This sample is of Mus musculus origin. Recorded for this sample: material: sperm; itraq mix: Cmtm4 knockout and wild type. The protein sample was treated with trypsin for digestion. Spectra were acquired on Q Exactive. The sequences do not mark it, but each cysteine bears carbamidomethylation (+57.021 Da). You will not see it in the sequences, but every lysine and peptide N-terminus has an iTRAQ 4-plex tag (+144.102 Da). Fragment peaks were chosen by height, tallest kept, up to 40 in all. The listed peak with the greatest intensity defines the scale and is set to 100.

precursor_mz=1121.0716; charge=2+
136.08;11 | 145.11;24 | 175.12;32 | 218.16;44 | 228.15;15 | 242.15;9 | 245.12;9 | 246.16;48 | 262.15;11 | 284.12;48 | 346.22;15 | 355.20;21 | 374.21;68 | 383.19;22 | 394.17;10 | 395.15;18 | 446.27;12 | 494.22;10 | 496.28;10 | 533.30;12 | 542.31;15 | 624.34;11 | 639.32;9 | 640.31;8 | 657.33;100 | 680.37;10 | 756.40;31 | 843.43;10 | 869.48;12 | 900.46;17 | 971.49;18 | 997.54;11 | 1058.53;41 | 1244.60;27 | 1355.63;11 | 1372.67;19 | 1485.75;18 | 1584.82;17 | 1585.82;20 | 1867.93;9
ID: TQPADVLQWSAGYFSALSR
ID confidence: 0.99
Monoisotopic mass: 2240.1348 Da
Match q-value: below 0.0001
Protein's organism: Mus musculus
Observed mass: 2240.129 Da
Peak labels: {"y1": 175.12, "y2": 262.15, "y4": 446.27, "y5": 533.30, "y6": 680.37, "y7": 843.43, "y8": 900.46, "y9": 971.49, "y10": 1058.53, "y11": 1244.60, "y12": 1372.67, "y13": 1485.75, "y14": 1584.82, "y17": 1867.93, "b1": 246.16, "b2": 374.21, "b4": 542.31, "b5": 657.33, "b6": 756.40, "b7": 869.48, "b8": 997.54, "y2-NH3": 245.12, "y12-NH3": 1355.63, "b5-H2O": 639.32, "b5-NH3": 640.31, "a1": 218.16, "a2": 346.22, "int(LQ)": 242.15, "int(PAD)": 284.12, "int(PADV)": 383.19, "int(PADVL)": 496.28, "int(PADVLQ)": 624.34, "imm. Y": 136.08, "tag ion": 145.11, "y14 iso1": 1585.82}